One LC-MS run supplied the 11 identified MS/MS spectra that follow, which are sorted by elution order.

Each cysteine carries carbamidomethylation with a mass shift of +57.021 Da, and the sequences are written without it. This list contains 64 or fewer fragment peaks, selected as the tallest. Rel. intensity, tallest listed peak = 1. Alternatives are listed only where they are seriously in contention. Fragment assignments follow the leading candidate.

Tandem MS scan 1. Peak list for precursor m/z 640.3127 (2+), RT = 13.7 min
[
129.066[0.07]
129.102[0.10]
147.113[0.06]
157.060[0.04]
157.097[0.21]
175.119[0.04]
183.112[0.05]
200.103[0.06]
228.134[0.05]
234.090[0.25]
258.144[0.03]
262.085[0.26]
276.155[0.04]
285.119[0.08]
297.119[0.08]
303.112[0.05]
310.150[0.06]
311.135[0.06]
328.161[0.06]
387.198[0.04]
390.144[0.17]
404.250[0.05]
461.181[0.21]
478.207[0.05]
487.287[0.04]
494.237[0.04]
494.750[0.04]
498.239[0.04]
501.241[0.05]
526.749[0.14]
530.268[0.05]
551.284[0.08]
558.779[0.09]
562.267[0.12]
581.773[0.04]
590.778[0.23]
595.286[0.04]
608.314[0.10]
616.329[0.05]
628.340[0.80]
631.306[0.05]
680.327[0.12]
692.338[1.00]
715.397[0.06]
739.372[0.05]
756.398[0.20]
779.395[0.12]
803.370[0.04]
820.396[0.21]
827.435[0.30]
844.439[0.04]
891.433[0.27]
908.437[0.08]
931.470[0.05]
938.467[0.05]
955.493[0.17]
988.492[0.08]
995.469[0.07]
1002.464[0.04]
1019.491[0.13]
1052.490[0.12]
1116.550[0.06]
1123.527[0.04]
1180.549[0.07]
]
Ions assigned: 147.113 y1+, 276.155 y2+, 404.250 y3+, 551.284 y4+, 680.327 y5+, 779.395 y6+, 908.437 y7+, 995.469 y8+, 498.239 y8++, 1052.490 y9+, 526.749 y9++, 1123.527 y10+, 562.267 y10++, 1180.549 y11+, 590.778 y11++, 157.097 b2+, 228.134 b3+, 258.144 y2-H2O+, 487.287 y4-CH4SO+, 616.329 y5-CH4SO+, 715.397 y6-CH4SO+, 844.439 y7-CH4SO+, 931.470 y8-CH4SO+, 988.492 y9-CH4SO+, 494.750 y9-CH4SO++, 530.268 y10-CH4SO++, 1116.550 y11-CH4SO+, 558.779 y11-CH4SO++, 581.773 y11-H2O++, 129.102 a2+, 608.314 parent-CH4SO++, 631.306 parent-H2O++
What it could be:
1. VGAGSEVEM(ox)KEK - 0.99
Modified residues: oxidation on M9; Formula: C52H90N14O21S; Monoisotopic mass: 1278.6126 Da; Precursor mass error: -1.3 ppm

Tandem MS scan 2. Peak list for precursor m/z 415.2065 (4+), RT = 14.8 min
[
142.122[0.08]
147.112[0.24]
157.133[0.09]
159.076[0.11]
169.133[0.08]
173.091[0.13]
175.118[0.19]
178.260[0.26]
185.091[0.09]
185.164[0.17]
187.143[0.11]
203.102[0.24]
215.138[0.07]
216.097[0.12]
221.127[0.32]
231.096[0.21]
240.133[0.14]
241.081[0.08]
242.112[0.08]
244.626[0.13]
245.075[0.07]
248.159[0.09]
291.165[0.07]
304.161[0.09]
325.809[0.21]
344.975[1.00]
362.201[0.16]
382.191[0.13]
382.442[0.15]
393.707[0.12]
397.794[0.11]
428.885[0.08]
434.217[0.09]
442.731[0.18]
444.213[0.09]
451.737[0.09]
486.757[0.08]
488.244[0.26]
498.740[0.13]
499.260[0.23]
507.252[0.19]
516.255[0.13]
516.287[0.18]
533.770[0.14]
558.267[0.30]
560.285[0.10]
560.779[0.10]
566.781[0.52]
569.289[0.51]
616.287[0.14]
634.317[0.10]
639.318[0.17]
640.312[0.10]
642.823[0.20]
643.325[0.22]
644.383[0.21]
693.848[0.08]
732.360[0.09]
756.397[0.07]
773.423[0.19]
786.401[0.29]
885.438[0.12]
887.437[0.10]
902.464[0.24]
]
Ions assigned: 147.112 y1+, 362.201 y3+, 499.260 y4+, 533.770 y9++, 569.289 y10++, 642.823 y11++, 428.885 y11+++, 173.091 y3-NH3++, 560.285 y10-H2O++, 560.779 y10-NH3++, 643.325 y11++ isotope
What it could be:
1. GGGTTFAARPQDHSQK - 0.90
Modified residues: none; Formula: C69H108N24O24; Monoisotopic mass: 1656.7968 Da; Precursor mass error: +0.0 ppm

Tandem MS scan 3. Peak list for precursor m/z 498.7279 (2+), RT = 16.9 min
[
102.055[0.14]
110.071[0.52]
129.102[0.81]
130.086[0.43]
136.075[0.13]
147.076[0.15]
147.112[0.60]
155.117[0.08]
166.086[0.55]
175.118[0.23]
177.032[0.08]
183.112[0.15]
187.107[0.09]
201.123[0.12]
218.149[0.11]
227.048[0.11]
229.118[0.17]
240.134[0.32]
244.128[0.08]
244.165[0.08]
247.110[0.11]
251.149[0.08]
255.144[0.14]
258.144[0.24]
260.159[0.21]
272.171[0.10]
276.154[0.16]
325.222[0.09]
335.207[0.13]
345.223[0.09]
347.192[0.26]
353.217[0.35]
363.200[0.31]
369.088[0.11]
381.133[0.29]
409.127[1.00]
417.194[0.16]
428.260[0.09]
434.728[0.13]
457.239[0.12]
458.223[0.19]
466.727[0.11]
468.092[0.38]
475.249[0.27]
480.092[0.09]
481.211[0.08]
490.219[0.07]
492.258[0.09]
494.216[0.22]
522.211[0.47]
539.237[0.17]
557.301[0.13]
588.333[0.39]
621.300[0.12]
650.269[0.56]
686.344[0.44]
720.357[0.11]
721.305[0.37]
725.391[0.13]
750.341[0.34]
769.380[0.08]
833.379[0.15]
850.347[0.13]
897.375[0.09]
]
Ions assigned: 175.118 y1+, 345.223 y3+, 492.258 y4+, 621.300 y5+, 750.341 y6+, 897.375 y7+, 247.110 b2+, 428.260 y4-CH4SO+, 557.301 y5-CH4SO+, 686.344 y6-CH4SO+, 833.379 y7-CH4SO+, 183.112 b2-CH4SO+, 466.727 parent-CH4SO++, 102.055 imm. E
What it could be:
1. VM(ox)EEM(ox)GLR - 0.90
Modified residues: oxidation on M2 and oxidation on M5; Formula: C39H69N11O15S2; Monoisotopic mass: 995.4416 Da; Precursor mass error: -0.4 ppm

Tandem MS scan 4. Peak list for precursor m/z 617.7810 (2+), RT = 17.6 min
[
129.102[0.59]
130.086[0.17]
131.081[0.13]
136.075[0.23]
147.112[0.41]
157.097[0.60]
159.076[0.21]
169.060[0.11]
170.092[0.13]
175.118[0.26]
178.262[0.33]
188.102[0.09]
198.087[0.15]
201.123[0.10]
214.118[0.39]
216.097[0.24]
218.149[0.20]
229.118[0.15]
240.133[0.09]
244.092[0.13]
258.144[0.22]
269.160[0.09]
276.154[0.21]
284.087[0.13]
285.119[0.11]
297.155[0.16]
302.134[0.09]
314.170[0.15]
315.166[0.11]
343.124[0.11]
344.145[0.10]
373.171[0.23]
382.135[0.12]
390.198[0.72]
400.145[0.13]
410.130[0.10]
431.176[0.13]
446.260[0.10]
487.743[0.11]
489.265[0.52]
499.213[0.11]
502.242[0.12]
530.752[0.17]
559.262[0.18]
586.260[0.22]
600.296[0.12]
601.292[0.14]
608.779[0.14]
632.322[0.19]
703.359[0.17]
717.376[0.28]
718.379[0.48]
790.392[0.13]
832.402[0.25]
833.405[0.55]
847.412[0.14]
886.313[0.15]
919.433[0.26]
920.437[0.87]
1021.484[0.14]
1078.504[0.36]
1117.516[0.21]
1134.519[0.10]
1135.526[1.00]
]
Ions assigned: 147.112 y1+, 218.149 y2+, 446.260 y4+, 632.322 y6+, 703.359 y7+, 790.392 y8+, 847.412 y9+, 129.102 y1-H2O+, 130.086 y1-NH3+, 201.123 y2-NH3+, 169.060 b2-NH3+, 284.087 b3-NH3+, 886.313 b10-H2O+, 608.779 parent-H2O++
What it could be:
1. QGDSGSAADDLAK - 0.90
Modified residues: none; Formula: C48H79N15O23; Monoisotopic mass: 1233.5473 Da; Precursor mass error: +0.1 ppm
Another precursor seems to contribute: VGGTSDVEVNEK [z=2] - 157.097 b2+, 214.118 b3+, 276.154 y2+, 315.166 b4+, 390.198 y3+, 489.265 y4+, 717.376 y6+, 832.402 y7+, 919.433 y8+, 1134.519 y11+

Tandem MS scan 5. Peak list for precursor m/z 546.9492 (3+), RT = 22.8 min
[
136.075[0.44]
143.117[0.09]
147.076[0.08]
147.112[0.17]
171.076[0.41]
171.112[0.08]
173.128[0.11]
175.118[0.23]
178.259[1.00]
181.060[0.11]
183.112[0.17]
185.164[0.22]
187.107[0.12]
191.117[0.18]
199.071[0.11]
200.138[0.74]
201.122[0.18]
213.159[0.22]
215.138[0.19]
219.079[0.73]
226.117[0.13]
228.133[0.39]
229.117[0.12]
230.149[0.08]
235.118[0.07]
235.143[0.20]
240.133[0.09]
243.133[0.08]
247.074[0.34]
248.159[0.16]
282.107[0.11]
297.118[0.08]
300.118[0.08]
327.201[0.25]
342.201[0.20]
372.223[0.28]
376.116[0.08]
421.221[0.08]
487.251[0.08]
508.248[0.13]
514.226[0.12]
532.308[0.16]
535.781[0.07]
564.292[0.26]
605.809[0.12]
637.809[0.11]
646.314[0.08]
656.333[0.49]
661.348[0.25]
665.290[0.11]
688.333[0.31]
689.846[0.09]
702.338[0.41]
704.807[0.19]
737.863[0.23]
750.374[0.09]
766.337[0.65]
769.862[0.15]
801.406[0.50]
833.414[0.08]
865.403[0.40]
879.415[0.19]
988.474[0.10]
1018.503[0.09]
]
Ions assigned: 147.112 y1+, 248.159 y2+, 532.308 y5+, 661.348 y6+, 1018.503 y9+, 243.133 b2+, 508.248 b4+, 750.374 b6+, 879.415 b7+, 230.149 y2-H2O+, 689.846 y12-H2O++, 737.863 b13-H2O++, 215.138 a2+
What it could be:
1. LEQHIEEVEGQVTK - 0.90
Modified residues: none; Formula: C70H115N19O26; Monoisotopic mass: 1637.8261 Da; Precursor mass error: -0.2 ppm

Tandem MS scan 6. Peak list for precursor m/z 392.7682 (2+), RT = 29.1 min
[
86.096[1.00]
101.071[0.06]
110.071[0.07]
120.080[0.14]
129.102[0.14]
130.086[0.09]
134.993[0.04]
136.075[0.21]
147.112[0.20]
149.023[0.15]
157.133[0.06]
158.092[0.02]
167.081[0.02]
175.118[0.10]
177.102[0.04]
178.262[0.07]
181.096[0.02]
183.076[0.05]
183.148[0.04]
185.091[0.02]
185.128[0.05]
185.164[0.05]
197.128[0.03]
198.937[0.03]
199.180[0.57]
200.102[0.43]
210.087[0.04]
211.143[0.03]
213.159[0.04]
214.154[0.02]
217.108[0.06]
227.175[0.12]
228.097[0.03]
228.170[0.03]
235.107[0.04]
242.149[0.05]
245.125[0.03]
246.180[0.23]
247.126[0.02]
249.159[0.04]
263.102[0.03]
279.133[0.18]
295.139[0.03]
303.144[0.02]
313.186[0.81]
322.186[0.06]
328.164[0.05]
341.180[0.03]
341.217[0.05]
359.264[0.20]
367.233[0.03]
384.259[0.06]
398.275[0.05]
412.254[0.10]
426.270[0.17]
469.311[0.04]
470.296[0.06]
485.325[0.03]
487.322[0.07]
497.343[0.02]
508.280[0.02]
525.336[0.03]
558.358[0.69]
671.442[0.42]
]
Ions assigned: 147.112 y1+, 246.180 y2+, 359.264 y3+, 487.322 y4+, 558.358 y5+, 671.442 y6+, 227.175 b2+, 426.270 b4+, 129.102 y1-H2O+, 130.086 y1-NH3+, 228.170 y2-H2O+, 469.311 y4-H2O+, 470.296 y4-NH3+, 199.180 a2+, 398.275 a4+, 157.133 int LA-CO, 185.128 int LA, 185.164 int LV-CO, 200.102 int AQ, 213.159 int LV, 214.154 int QL-CO, 242.149 int QL, 313.186 int LAQ, 341.217 int QLV, 412.254 int AQLV, 86.096 imm. L/I, 101.071 imm. Q
What it could be:
1. ILAQLVK - 0.99
Modified residues: none; Formula: C37H69N9O9; Monoisotopic mass: 783.5218 Da; Precursor mass error: +0.0 ppm

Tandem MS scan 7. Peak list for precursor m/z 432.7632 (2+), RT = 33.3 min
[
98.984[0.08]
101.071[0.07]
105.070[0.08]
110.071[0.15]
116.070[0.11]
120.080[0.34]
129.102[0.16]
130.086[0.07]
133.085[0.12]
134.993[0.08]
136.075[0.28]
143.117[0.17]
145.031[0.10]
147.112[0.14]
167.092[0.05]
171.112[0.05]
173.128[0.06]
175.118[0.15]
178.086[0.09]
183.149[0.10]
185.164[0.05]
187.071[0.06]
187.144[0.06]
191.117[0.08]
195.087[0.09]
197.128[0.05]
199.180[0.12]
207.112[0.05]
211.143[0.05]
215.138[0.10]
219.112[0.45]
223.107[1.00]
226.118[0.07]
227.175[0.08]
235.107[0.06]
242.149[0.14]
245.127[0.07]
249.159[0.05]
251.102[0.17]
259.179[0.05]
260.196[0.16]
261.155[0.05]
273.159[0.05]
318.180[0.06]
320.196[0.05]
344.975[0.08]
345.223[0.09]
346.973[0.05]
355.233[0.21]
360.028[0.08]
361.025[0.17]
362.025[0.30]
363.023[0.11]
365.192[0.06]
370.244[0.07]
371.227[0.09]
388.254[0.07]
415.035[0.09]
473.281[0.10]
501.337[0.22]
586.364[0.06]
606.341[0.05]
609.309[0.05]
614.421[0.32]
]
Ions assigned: 147.112 y1+, 260.196 y2+, 388.254 y3+, 501.337 y4+, 614.421 y5+, 251.102 b2+, 129.102 y1-H2O+, 130.086 y1-NH3+, 370.244 y3-H2O+, 371.227 y3-NH3+, 223.107 a2+, 355.233 int ILQ, 101.071 imm. Q, 136.075 imm. Y
What it could be:
1. SYILQLK - 0.95
Modified residues: none; Formula: C41H69N9O11; Monoisotopic mass: 863.5117 Da; Precursor mass error: +0.2 ppm

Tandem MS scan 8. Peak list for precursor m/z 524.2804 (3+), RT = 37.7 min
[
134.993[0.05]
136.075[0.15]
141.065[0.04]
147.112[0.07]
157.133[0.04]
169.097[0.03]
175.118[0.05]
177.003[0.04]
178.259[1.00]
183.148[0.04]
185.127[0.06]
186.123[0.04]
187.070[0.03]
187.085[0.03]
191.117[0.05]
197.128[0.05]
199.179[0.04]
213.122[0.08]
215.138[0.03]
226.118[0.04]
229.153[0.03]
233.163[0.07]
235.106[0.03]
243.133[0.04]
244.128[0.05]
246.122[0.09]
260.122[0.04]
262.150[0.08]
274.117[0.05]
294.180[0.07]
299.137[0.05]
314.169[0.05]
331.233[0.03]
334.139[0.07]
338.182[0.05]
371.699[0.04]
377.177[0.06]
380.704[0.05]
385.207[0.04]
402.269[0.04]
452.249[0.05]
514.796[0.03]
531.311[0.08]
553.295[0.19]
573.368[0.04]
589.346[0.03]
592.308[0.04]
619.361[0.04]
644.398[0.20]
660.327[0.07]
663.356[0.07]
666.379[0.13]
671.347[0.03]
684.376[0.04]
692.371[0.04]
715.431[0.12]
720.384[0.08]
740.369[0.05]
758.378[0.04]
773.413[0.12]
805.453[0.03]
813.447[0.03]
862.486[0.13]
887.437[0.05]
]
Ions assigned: 147.112 y1+, 294.180 y2+, 452.249 y4+, 553.295 y5+, 666.379 y6+, 813.447 y7+, 338.182 b3+, 671.347 b6+, 758.378 b7+, 740.369 b7-H2O+, 887.437 b8-H2O+, 260.122 int TGT, 136.075 imm. Y
What it could be:
1. ISHLGYSFITGTFK - 0.99
Modified residues: none; Formula: C75H111N17O20; Monoisotopic mass: 1569.8191 Da; Precursor mass error: +0.2 ppm

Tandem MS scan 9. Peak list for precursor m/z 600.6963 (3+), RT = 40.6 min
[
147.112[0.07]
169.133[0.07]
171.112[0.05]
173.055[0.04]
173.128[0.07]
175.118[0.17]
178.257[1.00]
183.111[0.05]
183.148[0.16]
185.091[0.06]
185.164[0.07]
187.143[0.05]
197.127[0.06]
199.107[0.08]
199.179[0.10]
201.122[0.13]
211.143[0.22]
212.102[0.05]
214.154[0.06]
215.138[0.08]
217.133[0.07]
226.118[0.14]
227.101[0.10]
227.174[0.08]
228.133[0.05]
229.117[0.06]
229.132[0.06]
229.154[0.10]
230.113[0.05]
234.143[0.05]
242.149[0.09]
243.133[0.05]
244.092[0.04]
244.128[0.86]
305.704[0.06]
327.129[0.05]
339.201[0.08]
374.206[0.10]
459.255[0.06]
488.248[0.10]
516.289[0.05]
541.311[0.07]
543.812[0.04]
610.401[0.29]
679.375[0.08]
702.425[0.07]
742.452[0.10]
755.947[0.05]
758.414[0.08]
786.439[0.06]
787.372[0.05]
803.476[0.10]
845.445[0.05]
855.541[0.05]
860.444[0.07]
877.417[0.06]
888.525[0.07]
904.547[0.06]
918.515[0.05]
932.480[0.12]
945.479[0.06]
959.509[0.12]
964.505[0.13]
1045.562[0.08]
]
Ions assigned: 175.118 y1+, 610.401 y5+, 305.704 y5++, 679.375 b6+, 964.505 b9+
What it could be:
1. HVIVTEVADLLPPLKR - 0.90
Modified residues: none; Formula: C83H142N22O22; Monoisotopic mass: 1799.0669 Da; Precursor mass error: +0.1 ppm

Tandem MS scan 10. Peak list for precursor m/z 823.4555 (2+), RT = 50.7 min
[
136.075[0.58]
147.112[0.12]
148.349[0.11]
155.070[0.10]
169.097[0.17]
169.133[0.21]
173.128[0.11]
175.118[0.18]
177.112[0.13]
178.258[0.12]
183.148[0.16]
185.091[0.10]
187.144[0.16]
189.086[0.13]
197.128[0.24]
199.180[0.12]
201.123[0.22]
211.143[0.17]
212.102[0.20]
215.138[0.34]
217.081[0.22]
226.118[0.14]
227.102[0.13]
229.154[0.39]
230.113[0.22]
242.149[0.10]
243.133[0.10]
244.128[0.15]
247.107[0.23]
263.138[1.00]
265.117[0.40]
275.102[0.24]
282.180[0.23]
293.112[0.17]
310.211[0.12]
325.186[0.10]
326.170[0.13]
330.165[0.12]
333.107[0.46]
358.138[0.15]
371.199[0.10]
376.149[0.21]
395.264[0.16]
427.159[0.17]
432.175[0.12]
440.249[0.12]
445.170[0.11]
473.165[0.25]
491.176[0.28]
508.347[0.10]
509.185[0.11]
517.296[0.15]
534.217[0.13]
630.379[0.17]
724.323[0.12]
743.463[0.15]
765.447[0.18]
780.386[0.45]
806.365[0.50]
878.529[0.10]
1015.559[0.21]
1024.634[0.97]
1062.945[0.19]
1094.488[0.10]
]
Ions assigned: 147.112 y1+, 517.296 y4+, 630.379 y5+, 743.463 y6+, 1024.634 y9+, 293.112 b2+, 509.185 b4+, 275.102 b2-H2O+, 376.149 b3-H2O+, 491.176 b4-H2O+, 265.117 a2+, 282.180 int LPA, 326.170 int DLP, 330.165 int TDL, 395.264 int LPAL, 508.347 int PALLL, 136.075 imm. Y
What it could be:
1. EYTDLPALLLEQIK - 0.99
Modified residues: none; Formula: C76H124N16O24; Monoisotopic mass: 1644.8974 Da; Precursor mass error: -0.6 ppm

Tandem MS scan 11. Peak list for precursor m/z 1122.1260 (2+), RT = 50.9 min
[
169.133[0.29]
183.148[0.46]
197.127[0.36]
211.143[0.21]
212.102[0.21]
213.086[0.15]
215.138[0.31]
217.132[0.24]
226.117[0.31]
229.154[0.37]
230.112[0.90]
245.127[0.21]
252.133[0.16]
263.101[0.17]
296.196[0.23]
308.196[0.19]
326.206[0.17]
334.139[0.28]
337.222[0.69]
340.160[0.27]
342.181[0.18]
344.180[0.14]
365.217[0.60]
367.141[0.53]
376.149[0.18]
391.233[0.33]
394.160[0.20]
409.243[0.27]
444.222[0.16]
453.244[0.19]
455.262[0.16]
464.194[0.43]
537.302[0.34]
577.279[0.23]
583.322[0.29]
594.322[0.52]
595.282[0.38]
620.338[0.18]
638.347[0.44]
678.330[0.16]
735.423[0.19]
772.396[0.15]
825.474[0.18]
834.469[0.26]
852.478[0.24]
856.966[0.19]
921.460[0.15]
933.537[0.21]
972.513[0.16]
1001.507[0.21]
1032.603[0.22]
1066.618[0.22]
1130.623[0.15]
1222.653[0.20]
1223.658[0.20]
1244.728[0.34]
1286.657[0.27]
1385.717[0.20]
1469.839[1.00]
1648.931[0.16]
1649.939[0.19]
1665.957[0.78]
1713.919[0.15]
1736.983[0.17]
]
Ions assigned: 1244.728 y11+, 1469.839 y14+, 735.423 y14++, 1665.957 y16+, 1736.983 y17+, 394.160 b3+, 1648.931 y16-NH3+, 376.149 b3-H2O+, 1649.939 y16-NH3+ isotope
What it could be:
1. YTEIAPVPGAPSYVLGIINLR - 0.90
Modified residues: none; Formula: C105H167N25O29; Monoisotopic mass: 2242.2362 Da; Precursor mass error: +0.6 ppm

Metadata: Protease used: trypsin. How were the spectra acquired? On Orbitrap Fusion Lumos, using HCD.